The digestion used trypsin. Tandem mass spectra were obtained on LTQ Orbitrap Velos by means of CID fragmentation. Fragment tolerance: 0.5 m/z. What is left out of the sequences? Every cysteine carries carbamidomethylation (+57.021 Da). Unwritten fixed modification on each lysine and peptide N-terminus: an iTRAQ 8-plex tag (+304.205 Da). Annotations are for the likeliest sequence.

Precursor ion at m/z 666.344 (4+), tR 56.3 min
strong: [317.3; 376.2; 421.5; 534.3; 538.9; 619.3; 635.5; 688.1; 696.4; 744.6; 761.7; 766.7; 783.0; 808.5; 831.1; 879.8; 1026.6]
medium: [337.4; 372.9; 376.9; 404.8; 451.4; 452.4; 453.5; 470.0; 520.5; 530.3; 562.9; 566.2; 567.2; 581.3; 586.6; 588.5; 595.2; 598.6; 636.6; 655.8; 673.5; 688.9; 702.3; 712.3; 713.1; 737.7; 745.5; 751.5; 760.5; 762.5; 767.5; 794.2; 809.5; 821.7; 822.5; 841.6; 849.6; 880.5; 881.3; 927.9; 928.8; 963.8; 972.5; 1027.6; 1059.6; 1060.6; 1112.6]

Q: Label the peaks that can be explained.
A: 317.3 (y3), 376.2 (y6²⁺), 404.8 (b4²⁺), 453.5 (b5²⁺), 538.9 (y9²⁺), 588.5 (y10²⁺), 595.2 (y5), 619.3 (y17³⁺), 688.1 (b10²⁺), 702.3 (y12²⁺), 744.6 (b11²⁺), 751.5 (y6), 766.7 (y14²⁺), 783.0 (b18³⁺), 794.2 (b12²⁺), 808.5 (b4), 809.5 (b4 13C), 831.1 (y15²⁺), 879.8 (y16²⁺), 927.9 (y17²⁺), 963.8 (y18²⁺), 1059.6 (y9-NH3), 1060.6 (y9-NH3 13C)

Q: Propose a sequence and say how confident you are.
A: RM(ox)EAPPEGADLVPLDRYDAAR
Chance of being right: 99%

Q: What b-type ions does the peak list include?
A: b4, b5, b10, b11, b12 and b18.

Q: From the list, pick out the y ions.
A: y3, y5, y6, y9, y10, y12, y14, y15, y16, y17 and y18.

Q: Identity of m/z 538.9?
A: That peak, m/z 538.9, is y9²⁺: the last 9 residues (PLDRYDAAR), charge 2+.